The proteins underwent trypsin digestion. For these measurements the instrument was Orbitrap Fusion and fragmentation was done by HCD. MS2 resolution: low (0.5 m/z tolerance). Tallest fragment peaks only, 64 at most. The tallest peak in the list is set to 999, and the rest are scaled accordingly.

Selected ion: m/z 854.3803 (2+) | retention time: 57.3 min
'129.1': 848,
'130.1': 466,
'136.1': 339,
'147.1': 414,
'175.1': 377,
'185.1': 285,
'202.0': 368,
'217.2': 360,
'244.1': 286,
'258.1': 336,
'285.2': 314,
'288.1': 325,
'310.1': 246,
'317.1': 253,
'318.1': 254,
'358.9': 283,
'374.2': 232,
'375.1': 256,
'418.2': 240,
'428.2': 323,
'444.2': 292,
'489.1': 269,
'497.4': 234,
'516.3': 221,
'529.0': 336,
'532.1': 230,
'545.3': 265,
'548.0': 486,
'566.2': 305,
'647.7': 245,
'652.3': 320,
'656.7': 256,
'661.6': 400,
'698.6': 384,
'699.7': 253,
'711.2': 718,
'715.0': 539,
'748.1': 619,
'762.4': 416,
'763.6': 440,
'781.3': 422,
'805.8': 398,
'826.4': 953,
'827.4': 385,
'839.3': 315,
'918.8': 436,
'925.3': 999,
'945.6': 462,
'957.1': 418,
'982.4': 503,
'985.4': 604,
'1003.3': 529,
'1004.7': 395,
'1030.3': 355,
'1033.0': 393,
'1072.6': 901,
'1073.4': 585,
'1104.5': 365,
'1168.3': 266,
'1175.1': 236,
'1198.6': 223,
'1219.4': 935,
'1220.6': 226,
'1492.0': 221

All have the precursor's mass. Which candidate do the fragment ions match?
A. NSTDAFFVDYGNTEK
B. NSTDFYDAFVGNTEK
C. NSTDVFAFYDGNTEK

A fits best. Matched b and y fragment ions: 10 for A, 5 for B and 5 for C.

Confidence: firm, 99%
Peak labels: 129.1 y1-H2O, 136.1 immonium Y, 147.1 y1, 185.1 b2-NH3, 202.0 b2, 418.2 b4, 489.1 b5, 711.2 y6, 826.4 y7, 827.4 y7 isotope, 925.3 y8, 1072.6 y9, 1219.4 y10, 1220.6 y10 isotope